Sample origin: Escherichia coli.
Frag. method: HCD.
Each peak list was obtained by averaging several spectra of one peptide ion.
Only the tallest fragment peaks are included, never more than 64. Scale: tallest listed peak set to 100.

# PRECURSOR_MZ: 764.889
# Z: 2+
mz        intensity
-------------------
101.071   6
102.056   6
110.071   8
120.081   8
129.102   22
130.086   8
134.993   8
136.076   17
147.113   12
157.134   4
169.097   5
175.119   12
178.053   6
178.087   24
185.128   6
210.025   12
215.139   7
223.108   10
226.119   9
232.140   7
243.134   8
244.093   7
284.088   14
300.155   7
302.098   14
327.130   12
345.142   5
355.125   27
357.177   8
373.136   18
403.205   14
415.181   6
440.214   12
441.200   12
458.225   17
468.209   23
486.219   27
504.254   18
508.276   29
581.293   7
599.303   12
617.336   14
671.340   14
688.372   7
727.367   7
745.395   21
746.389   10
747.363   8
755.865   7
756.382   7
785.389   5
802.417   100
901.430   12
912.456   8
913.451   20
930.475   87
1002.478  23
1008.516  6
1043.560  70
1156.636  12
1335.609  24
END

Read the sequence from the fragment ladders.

Precursor neutral mass is 1527.763 Da (m/z 764.889, charge state 2+).

In the y series, reading runs from the C-terminus and begins at water plus a proton (19.018):
y1 175.119: +156.101 = R
y2 232.140: +57.021 = G
y4 403.205: +171.065 = a gap that may be G + N (this step gives no order)
y5 504.254: +101.049 = T
y6 617.336: +113.082 = L/I
y7 688.372: +71.036 = A
y8 745.395: +57.023 = G
y9 802.417: +57.022 = G
y10 930.475: +128.058 = Q
y11 1043.560: +113.085 = L/I
y12 1156.636: +113.076 = L/I
Difference between MH+ and the last y ion: 372.13 = a gap, left open

The b-ion series, read from the N-terminus, with a start of 1.007 (one proton):
b? 302.098: +301.091 = a gap that may be D + W (this step gives no order)
b? 373.136: +71.038 = A
b? 486.219: +113.083 = L/I
b? 599.303: +113.084 = L/I
b? 727.367: +128.064 = Q

Reading, N- to C-terminus: {301.091}ALLQGGALT{171.065}GR (unresolved stretches are given as masses). L stands for leucine or isoleucine, which have the same mass.

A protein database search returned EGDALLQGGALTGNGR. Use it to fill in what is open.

EGD accounts for the 301.091 gap (calc. 301.091).
GN accounts for the 171.065 gap (calc. 171.064).
Calculated mass 1527.764 Da; observed 1527.763 Da.

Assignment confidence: 0.99
Marked peaks: 101.071: immonium Q, 102.056: a_1, 157.134: int(AL-28), 175.119: y_1, 185.128: int(AL), 215.139: int(LT), 232.140: y_2, 244.093: int(GDA), 284.088: b_3-18, 300.155: int(DAL), 302.098: b_3, 345.142: a_4, 355.125: b_4-18, 357.177: int(GDAL), 373.136: b_4, 403.205: y_4, 458.225: a_5, 468.209: b_5-18, 486.219: b_5, 504.254: y_5, 581.293: b_6-18, 599.303: b_6, 617.336: y_6, 688.372: y_7, 727.367: b_7, 745.395: y_8, 746.389: y_8 M+1, 756.382: precursor-17^2+, 785.389: y_9-17, 802.417: y_9, 913.451: y_10-17, 930.475: y_10, 1043.560: y_11, 1156.636: y_12